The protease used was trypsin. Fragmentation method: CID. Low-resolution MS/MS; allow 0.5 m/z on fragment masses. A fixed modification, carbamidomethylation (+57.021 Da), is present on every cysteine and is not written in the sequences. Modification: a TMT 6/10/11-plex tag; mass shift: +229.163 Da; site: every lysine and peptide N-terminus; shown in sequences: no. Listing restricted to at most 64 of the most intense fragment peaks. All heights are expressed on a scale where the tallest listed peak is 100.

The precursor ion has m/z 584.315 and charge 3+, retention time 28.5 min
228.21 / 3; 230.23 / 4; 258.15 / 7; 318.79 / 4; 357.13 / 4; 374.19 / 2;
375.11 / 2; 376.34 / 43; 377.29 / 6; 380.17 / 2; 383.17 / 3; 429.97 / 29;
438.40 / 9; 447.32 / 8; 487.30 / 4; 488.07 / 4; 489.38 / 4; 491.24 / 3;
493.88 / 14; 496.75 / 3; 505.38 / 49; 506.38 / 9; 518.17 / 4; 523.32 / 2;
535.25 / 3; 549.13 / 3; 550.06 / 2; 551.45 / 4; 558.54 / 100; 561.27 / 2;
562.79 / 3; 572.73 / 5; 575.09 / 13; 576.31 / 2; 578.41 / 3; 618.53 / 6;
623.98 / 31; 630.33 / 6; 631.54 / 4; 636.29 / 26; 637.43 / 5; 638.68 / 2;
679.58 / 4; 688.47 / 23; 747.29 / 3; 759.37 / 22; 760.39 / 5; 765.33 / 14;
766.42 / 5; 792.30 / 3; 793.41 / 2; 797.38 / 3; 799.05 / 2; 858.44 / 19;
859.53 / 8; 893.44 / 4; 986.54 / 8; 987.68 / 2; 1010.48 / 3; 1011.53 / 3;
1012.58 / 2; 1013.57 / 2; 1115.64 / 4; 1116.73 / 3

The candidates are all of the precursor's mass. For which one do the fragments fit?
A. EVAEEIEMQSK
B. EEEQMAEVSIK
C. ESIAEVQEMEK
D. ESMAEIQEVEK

Candidate C: ESIAEVQEMEK.

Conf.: almost certain
Assigned peaks:
| m/z | ion |
|---|---|
| 558.54 | b8++ |
| 505.38 | y2 |
| 376.34 | y1 |
| 623.98 | b9++ |
| 429.97 | b6++ |
| 636.29 | y3 |
| 688.47 | b10++ |
| 759.37 | b5 |
| 858.44 | b6 |
| 493.88 | b7++ |
| 765.33 | y4 |
| 438.40 | y5-H2O++ |
| 506.38 | y2 13C |
| 986.54 | b7 |
| 447.32 | y5++ |
| 859.53 | b6 13C |
| 630.33 | b4 |
| 377.29 | y1 13C |
| 637.43 | y3 13C |
| 760.39 | b5 13C |
| 766.42 | y4 13C |
| 1115.64 | b8 |
| 487.30 | y2-H2O |
| 893.44 | y5 |
| 496.75 | y6++ |
| 383.17 | y4++ |
| 1116.73 | b8 13C |
| 380.17 | b5++ |
| 561.27 | y7++ |
| 987.68 | b7 13C |